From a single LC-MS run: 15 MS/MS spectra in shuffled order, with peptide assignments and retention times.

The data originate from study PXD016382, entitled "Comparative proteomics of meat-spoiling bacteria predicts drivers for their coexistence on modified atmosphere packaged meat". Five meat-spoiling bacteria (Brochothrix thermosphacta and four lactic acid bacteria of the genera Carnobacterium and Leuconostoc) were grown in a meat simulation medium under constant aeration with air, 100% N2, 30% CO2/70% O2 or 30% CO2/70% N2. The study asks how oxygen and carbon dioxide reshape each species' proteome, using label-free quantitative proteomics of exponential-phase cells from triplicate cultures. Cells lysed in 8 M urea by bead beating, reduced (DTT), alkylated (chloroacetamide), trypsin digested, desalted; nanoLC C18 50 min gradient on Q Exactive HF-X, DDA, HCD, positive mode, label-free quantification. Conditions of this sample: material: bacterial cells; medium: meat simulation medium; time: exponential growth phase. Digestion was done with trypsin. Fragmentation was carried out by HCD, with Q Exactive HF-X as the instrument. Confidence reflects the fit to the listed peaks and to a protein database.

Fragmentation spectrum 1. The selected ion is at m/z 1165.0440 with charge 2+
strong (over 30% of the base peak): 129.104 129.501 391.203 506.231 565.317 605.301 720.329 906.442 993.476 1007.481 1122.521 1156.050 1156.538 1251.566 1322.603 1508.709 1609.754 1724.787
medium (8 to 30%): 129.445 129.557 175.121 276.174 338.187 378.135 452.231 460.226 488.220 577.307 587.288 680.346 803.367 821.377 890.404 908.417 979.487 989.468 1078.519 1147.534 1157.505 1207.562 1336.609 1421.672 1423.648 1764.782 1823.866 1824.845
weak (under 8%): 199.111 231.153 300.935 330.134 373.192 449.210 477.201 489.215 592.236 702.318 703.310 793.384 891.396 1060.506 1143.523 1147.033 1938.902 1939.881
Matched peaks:
y1 +R: 175.121
y2 +Y: 338.187
y3 +N: 452.231
y4 +L: 565.317
y5 +D: 680.346
y7 +PE: 906.442
y8 +S: 993.476
y9 +E: 1122.521
y10 +E: 1251.566
y11 +A: 1322.603
y12 +V: 1421.672
y13 +S: 1508.709
y14 +T: 1609.754
y15 +D: 1724.787
y16 +V: 1823.866
b2 +KF: 276.174
b3 +D: 391.203
b4 +D: 506.231
b5 +V: 605.301
b6 +D: 720.329
b7 +T: 821.377
b8 +S: 908.417
b9 +V: 1007.481
b10 +A: 1078.519
b11 +E: 1207.562
b12 +E: 1336.609
b13 +S: 1423.648
b16 +PED: 1764.782
b3-H2O: 373.192
b4-H2O: 488.220
b5-H2O: 587.288
b6-H2O: 702.318
b7-H2O: 803.367
b8-H2O: 890.404
b9-H2O: 989.468
b10-H2O: 1060.506
a5: 577.307
a7: 793.384
a9: 979.487
precursor-NH3++: 1156.538
internal DDV: 330.134
internal FDD: 378.135
internal FDDV: 477.201
Proposed peptide: KFDDVDTSVAEESPEDLNYR 0.99
RT: 44.5 min

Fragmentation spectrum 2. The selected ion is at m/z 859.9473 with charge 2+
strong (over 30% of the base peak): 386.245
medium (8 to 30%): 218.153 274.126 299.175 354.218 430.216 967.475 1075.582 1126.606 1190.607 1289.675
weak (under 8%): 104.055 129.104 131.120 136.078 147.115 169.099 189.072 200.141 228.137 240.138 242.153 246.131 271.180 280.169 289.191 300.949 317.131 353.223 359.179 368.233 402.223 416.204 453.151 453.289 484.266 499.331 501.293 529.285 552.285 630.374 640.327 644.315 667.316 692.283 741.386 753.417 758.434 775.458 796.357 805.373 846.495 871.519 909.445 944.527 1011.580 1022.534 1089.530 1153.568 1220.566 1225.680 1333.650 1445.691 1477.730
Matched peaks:
y1 +K: 147.115
y2 +A: 218.153
y3 +A: 289.191
y4 +P: 386.245
y5 +I: 499.331
y6 +M: 630.374
y7 +Q: 758.434
y8 +L: 871.519
y10 +GM(ox): 1075.582
y11 +D: 1190.607
y12 +V: 1289.675
y14 +GM: 1477.730
b3 +AGL: 242.153
b4 +G: 299.175
b5 +M: 430.216
b6 +V: 529.285
b7 +D: 644.315
b11: 1089.530
b12 +M: 1220.566
b13 +I: 1333.650
y1-H2O: 129.104
y2-H2O: 200.141
y3-H2O: 271.180
y4-H2O: 368.233
y10-CH4SO: 1011.580
y11-CH4SO: 1126.606
y12-CH4SO: 1225.680
a5: 402.223
a6: 501.293
internal PA: 169.099
internal GM: 189.072
internal GLG: 228.137
internal PAA: 240.138
internal IPAA: 353.223
internal GLGM: 359.179
imm(M): 104.055
Proposed peptide: AGLGMVDGM(ox)LQMIPAAK 0.99
RT: 54.7 min

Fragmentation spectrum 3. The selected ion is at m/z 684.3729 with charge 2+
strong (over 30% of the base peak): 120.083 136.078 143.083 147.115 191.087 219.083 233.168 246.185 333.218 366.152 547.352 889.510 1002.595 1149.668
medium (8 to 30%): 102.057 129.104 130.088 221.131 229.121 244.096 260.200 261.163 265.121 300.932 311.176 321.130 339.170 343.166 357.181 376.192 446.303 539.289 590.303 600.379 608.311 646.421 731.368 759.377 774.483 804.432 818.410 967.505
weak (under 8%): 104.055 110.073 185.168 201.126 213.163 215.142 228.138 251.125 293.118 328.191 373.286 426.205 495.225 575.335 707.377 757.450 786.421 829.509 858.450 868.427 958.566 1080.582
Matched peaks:
y1 +K: 147.115
y2 +V: 246.185
y3 +S: 333.218
y4 +I: 446.303
y5 +T: 547.352
y6 +V: 646.421
y7 +Q: 774.483
y8 +D: 889.510
y9 +L: 1002.595
y10 +F: 1149.668
y10++: 575.335
b2 +SM: 219.083
b3 +F: 366.152
y1-H2O: 129.104
y1-NH3: 130.088
y7-NH3: 757.450
a2: 191.087
internal VT: 201.126
internal TI: 215.142
internal QV: 228.138
internal LD: 229.121
internal FL-CO: 233.168
internal DQ: 244.096
internal FL: 261.163
internal DQV: 343.166
internal LDQ: 357.181
internal FLD: 376.192
imm(M): 104.055
imm(F): 120.083
Proposed peptide: SMFLDQVTISVK 0.99
RT: 55.6 min

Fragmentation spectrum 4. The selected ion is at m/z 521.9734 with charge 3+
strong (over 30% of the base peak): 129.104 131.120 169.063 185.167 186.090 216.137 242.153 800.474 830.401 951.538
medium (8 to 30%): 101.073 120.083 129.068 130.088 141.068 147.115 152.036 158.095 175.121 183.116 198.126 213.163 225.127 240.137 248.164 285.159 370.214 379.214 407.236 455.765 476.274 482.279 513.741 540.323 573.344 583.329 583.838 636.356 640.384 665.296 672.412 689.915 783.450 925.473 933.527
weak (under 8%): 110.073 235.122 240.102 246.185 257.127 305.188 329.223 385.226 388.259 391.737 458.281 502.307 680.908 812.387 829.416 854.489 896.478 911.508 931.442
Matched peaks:
y1 +K: 147.115
y2 +T: 248.164
y3 +H: 385.226
y4 +P: 482.279
y5 +T: 583.329
y8 +GTI: 854.489
y9 +P: 951.538
y9++: 476.274
y10++ +K: 540.323
y11++ +S: 583.838
y12++ +L: 640.384
y13++ +V: 689.915
b2 +GQ: 186.090
b3 +V: 285.159
y1-H2O: 129.104
y1-NH3: 130.088
y9-H2O: 933.527
y13-H2O++: 680.908
b2-NH3: 169.063
a2: 158.095
internal LSK: 329.223
imm(Q): 101.073
imm(H): 110.073
Proposed peptide: GQVLSKPGTITPHTK 0.99
Apparently also in the isolation window: LQQVANAAVK, charge 2, m/z 521.31; its peaks: b2 242.153, y2 246.185, b3 370.214, y4 388.259, y5 502.307, y6 573.344, y7 672.412, y8 800.474
RT: 29.8 min

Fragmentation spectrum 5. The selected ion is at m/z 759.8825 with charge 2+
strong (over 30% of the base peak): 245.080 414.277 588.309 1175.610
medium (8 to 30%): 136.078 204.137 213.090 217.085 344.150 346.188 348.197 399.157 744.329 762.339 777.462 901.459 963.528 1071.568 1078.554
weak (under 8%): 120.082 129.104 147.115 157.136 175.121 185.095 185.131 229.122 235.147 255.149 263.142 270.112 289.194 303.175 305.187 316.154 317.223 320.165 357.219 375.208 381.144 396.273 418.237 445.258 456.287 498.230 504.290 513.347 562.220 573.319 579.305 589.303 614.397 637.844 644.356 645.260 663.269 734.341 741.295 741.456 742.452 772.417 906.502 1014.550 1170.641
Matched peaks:
y1 +K: 147.115
y2 +G: 204.137
y3 +L: 317.223
y4 +P: 414.277
y5 +V: 513.347
y6 +T: 614.397
y7 +Y: 777.462
y8 +E: 906.502
y9 +G: 963.528
y10 +D: 1078.554
y11 +P: 1175.610
y11++: 588.309
y12++ +V: 637.844
b2 +DE: 245.080
b3 +V: 344.150
y1-H2O: 129.104
y11-H2O++: 579.305
a2: 217.085
a3: 316.154
internal PD-CO: 185.095
internal PD: 213.090
internal EV: 229.122
internal PDG: 270.112
internal PDGE: 399.157
internal PDGEY: 562.220
internal PDGEYT: 663.269
imm(Y): 136.078
Proposed peptide: DEVPDGEYTVPLGK 0.99
Apparently also in the isolation window: ALYVGIEQAQVGNR, charge 2, m/z 759.42; its peaks: y1 175.121, b2 185.131, y3 346.188, b3 348.197, y4 445.258, b5 504.290, y5 573.319, y6 644.356, y7 772.417, y8 901.459, y9 1014.550, y10 1071.568, y11 1170.641
RT: 45.3 min

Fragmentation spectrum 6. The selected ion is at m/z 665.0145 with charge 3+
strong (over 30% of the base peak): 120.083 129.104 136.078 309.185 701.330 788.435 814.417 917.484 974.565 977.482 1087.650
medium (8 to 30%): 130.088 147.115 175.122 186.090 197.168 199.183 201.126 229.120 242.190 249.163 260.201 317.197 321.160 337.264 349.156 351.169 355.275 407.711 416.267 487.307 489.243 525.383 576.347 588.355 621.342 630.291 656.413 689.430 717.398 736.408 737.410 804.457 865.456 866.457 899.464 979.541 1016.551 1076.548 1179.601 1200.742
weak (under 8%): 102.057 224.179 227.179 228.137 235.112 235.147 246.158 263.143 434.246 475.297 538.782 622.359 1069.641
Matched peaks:
y1 +R: 175.122
y2 +A: 246.158
y3 +A: 317.197
y4 +V: 416.267
y5 +A: 487.307
y6 +T: 588.355
y7 +E: 717.398
y8 +A: 788.435
y9 +E: 917.484
y10 +V: 1016.551
y11 +Y: 1179.601
b5: 630.291
b6 +A: 701.330
b6++: 351.169
b7 +L: 814.417
b7++: 407.711
b8 +Y: 977.482
b8++: 489.243
b9 +V: 1076.548
b9++: 538.782
y9-H2O: 899.464
imm(E): 102.057
imm(Y): 136.078
Proposed peptide: REDTQALYVEAETAVAAR 0.99
Apparently also in the isolation window: KLIGIDLGGTTIK, charge 2, m/z 664.92; its peaks: y1 147.115, b2 242.190, y2 260.201, b3 355.275, b5 525.383, y7 689.430, y8 804.457, y10 974.565, b11 1069.641, y11 1087.650, y12 1200.742
RT: 49.2 min

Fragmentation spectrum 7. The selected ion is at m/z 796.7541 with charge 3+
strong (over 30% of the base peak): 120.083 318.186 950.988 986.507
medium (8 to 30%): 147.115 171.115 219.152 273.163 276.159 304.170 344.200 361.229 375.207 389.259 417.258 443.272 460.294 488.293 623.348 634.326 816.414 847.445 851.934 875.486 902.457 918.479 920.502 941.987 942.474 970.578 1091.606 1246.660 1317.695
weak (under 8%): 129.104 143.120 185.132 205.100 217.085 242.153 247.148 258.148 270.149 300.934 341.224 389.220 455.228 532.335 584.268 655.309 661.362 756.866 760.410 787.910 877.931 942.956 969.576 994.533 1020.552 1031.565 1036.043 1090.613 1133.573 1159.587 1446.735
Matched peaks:
y1 +K: 147.115
y2 +E: 276.159
y5 +YAI: 623.348
y6 +H: 760.410
y7 +S: 847.445
y8 +A: 918.479
y9 +L: 1031.565
y11 +SQ: 1246.660
y12 +A: 1317.695
y13 +E: 1446.735
y14++ +Q: 787.910
y15++ +G: 816.414
y16++ +A: 851.934
y17++ +T: 902.457
y18++ +P: 950.988
y19++ +A: 986.507
y20++ +V: 1036.043
b2 +LG: 171.115
b3 +F: 318.186
b4 +V: 417.258
b5 +A: 488.293
y1-H2O: 129.104
y2-H2O: 258.148
y18-H2O++: 941.987
y18-NH3++: 942.474
a2: 143.120
a4: 389.259
internal LA: 185.132
internal GF: 205.100
internal FV-CO: 219.152
internal QL: 242.153
internal FV: 247.148
internal APT: 270.149
internal GFV: 304.170
internal GFVA: 375.207
internal PTAGQ: 455.228
imm(F): 120.083
Proposed peptide: LGFVAPTAGQEASQLASHYAIEK 0.99
RT: 52.9 min

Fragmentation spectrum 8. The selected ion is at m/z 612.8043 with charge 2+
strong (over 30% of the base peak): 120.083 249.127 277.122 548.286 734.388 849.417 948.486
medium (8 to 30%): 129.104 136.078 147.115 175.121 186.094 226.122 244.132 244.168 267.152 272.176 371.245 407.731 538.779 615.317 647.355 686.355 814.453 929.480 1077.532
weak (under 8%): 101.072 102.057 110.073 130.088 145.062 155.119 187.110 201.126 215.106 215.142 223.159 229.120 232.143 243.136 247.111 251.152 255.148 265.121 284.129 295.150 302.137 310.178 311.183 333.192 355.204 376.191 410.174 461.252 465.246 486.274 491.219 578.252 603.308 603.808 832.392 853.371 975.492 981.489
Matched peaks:
y1 +R: 175.121
y2 +G: 232.143
y3 +T: 333.192
y4 +Q: 461.252
y5 +S: 548.286
y6 +V: 647.355
y7 +S: 734.388
y8 +D: 849.417
y9 +V: 948.486
y10 +E: 1077.532
b2 +FE: 277.122
b3 +V: 376.191
b4 +D: 491.219
b5 +S: 578.252
y8-NH3: 832.392
a2: 249.127
internal SV: 187.110
internal EV-CO: 201.126
internal VD: 215.106
internal EV: 229.120
internal VDS-H2O: 284.129
internal VDS: 302.137
imm(Q): 101.072
imm(E): 102.057
imm(F): 120.083
Proposed peptide: FEVDSVSQTGR 0.99
RT: 36.5 min

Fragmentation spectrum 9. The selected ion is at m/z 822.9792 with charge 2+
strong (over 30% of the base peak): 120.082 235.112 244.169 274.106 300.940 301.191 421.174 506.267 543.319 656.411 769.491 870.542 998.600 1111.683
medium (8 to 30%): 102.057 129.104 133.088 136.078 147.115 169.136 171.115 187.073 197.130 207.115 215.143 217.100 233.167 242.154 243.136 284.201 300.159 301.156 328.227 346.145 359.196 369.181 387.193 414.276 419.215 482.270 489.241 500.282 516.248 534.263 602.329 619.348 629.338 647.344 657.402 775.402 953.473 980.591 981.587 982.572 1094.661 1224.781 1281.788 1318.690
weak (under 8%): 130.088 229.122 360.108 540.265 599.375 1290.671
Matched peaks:
y1 +K: 147.115
y2 +P: 244.169
y3 +G: 301.191
y4 +I: 414.276
y5 +E: 543.319
y6 +I: 656.411
y7 +L: 769.491
y8 +T: 870.542
y9 +Q: 998.600
y10 +L: 1111.683
y11 +L: 1224.781
y12 +G: 1281.788
b2 +FS: 235.112
b4 +EG: 421.174
b5 +L: 534.263
b6 +L: 647.344
b7 +Q: 775.402
y1-H2O: 129.104
y1-NH3: 130.088
y9-H2O: 980.591
y10-NH3: 1094.661
b2-H2O: 217.100
b3-H2O: 346.145
b5-H2O: 516.248
b6-H2O: 629.338
a2: 207.115
a5: 506.267
a6: 619.348
internal GL: 171.115
internal EG: 187.073
internal TL-H2O: 197.130
internal TL: 215.143
internal LQ: 242.154
internal IE: 243.136
internal SEG: 274.106
internal GLL: 284.201
internal EGL: 300.159
internal TLI: 328.227
internal SEGL: 387.193
imm(E): 102.057
imm(F): 120.082
Proposed peptide: FSEGLLQTLIEIGPK 0.99
RT: 66.9 min

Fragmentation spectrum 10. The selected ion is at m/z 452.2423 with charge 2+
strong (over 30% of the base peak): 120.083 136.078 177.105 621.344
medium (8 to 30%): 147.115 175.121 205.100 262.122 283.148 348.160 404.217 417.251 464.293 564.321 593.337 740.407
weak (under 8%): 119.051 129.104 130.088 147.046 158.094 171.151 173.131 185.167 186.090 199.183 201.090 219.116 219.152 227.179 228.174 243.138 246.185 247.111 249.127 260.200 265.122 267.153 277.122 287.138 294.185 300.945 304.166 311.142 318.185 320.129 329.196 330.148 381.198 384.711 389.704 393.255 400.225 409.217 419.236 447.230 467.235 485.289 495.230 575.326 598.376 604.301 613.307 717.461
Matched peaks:
y1 +K: 147.115
y2 +V: 246.185
y3 +F: 393.255
y4 +A: 464.293
y5 +E: 593.337
y6 +F: 740.407
b2 +YF: 311.142
y1-H2O: 129.104
y1-NH3: 130.088
y2-H2O: 228.174
y5-H2O: 575.326
a2: 283.148
internal AFV: 318.185
internal FEA-H2O: 330.148
internal FEA: 348.160
internal EAFV: 447.230
internal FEAF: 495.230
imm(F): 120.083
imm(Y): 136.078
Proposed peptide: YFEAFVK 0.99
RT: 46.6 min

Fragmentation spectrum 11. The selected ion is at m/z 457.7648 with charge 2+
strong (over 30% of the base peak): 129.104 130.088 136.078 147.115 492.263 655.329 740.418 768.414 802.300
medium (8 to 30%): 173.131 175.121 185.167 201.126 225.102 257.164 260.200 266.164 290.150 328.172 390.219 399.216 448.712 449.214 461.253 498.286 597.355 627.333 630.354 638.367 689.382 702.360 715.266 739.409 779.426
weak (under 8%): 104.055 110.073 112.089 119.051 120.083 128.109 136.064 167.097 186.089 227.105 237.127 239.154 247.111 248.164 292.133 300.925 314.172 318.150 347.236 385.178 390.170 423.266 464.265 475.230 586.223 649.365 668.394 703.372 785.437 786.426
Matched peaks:
y1 +K: 147.115
y2 +L: 260.200
y5 +M(ox)EL: 649.365
y6 +H: 786.426
b2 +KH: 266.164
b5 +M(ox)EL: 655.329
b5++: 328.172
b6 +L: 768.414
y1-H2O: 129.104
y1-NH3: 130.088
a5: 627.333
a6: 740.418
imm(M): 104.055
imm(H): 110.073
Proposed peptide: KHM(ox)ELLK 0.90
RT: 28.4 min

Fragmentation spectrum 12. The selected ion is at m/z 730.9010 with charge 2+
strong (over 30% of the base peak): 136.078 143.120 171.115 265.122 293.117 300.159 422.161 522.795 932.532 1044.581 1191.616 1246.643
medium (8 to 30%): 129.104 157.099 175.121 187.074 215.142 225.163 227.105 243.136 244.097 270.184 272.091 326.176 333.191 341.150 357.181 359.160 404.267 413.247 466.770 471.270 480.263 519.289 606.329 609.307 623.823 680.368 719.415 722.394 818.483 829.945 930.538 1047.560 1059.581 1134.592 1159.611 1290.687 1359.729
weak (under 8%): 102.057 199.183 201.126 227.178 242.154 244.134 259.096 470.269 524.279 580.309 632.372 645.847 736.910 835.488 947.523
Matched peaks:
y1 +R: 175.121
y3 +GT: 333.191
y4 +F: 480.263
y5 +E: 609.307
y6 +L: 722.394
y8 +PL: 932.532
y8++: 466.770
y9 +D: 1047.560
y9++: 524.279
y10 +S: 1134.592
y11 +G: 1191.616
y12 +V: 1290.687
y12++: 645.847
b2 +AV: 171.115
b3 +V: 270.184
a2: 143.120
internal VGS: 244.134
internal DPL: 326.176
internal VGSD: 359.160
imm(E): 102.057
Proposed peptide: AVVGSDPLLEFGTR 0.99
RT: 55.2 min

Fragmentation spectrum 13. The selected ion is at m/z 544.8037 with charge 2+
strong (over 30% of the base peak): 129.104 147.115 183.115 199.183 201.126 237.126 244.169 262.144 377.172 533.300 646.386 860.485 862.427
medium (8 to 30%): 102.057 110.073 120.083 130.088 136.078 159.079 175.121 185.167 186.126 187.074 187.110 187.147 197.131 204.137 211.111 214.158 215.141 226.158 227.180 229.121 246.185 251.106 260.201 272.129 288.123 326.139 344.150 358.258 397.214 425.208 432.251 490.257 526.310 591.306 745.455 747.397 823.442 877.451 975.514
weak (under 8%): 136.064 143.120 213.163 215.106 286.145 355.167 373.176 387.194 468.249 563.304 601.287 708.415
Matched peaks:
y1 +K: 147.115
y2 +V: 246.185
y4 +GE: 432.251
y5 +T: 533.300
y6 +L: 646.386
y7 +V: 745.455
y8 +D: 860.485
b2 +EV: 229.121
b3 +D: 344.150
y1-H2O: 129.104
y1-NH3: 130.088
b2-H2O: 211.111
b3-H2O: 326.139
b4-H2O: 425.208
a1: 102.057
a2: 201.126
internal GEV: 286.145
internal TGE: 288.123
internal TGEV: 387.194
Proposed peptide: EVDVLTGEVK 0.99
RT: 42.9 min

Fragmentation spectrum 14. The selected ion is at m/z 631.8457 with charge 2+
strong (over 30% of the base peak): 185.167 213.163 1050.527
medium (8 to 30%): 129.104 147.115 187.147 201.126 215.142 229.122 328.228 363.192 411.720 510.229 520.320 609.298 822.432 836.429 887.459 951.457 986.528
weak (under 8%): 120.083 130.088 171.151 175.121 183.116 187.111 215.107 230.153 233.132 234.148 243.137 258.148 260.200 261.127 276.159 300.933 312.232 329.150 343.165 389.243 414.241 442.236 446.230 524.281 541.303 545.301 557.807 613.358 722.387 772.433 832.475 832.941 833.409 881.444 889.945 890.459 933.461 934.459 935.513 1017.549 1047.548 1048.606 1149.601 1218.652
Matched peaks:
y1 +K: 147.115
y2 +E: 276.159
y3 +S: 363.192
y4 +M(ox): 510.229
y5 +V: 609.298
y6 +I: 722.387
y7 +N: 836.429
y8 +D: 951.457
y9 +V: 1050.527
y10 +V: 1149.601
b2 +IV: 213.163
b3 +V: 312.232
b5 +DN: 541.303
y1-H2O: 129.104
y1-NH3: 130.088
y2-H2O: 258.148
y4-CH4SO: 446.230
y5-CH4SO: 545.301
y7-CH4SO: 772.433
y8-CH4SO: 887.459
y9-CH4SO: 986.528
b5-NH3: 524.281
a2: 185.167
internal VD-CO: 187.111
internal VD: 215.107
internal VDN: 329.150
internal DNI: 343.165
internal VDNI: 442.236
Proposed peptide: IVVDNIVM(ox)SEK 0.99
RT: 42.4 min

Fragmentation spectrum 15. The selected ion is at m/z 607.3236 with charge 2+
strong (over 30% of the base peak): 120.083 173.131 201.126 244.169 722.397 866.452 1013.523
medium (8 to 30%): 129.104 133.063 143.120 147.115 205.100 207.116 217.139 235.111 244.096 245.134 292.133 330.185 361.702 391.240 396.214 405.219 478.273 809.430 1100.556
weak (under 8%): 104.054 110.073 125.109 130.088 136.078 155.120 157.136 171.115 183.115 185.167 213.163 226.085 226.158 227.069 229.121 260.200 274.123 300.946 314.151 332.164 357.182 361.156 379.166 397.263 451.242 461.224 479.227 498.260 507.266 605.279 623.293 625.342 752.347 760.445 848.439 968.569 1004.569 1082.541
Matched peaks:
y1 +K: 147.115
y2 +P: 244.169
y3 +F: 391.240
y4 +S: 478.273
y5 +F: 625.342
y6 +P: 722.397
y6++: 361.702
y7 +S: 809.430
y8 +G: 866.452
y9 +F: 1013.523
y9++: 507.266
y10 +S: 1100.556
b2 +LS: 201.126
b4 +FG: 405.219
y1-H2O: 129.104
y1-NH3: 130.088
y2-H2O: 226.158
y7-H2O++: 396.214
y8-H2O: 848.439
y9-H2O++: 498.260
y10-H2O: 1082.541
b2-H2O: 183.115
b3-H2O: 330.185
a2: 173.131
internal FG: 205.100
internal SF-CO: 207.116
internal SF: 235.111
internal SFG-H2O: 274.123
internal SFG: 292.133
internal SPF-H2O: 314.151
internal SPF: 332.164
internal SFGS: 379.166
imm(F): 120.083
Proposed peptide: LSFGSPFSFPK 0.99
RT: 57.7 min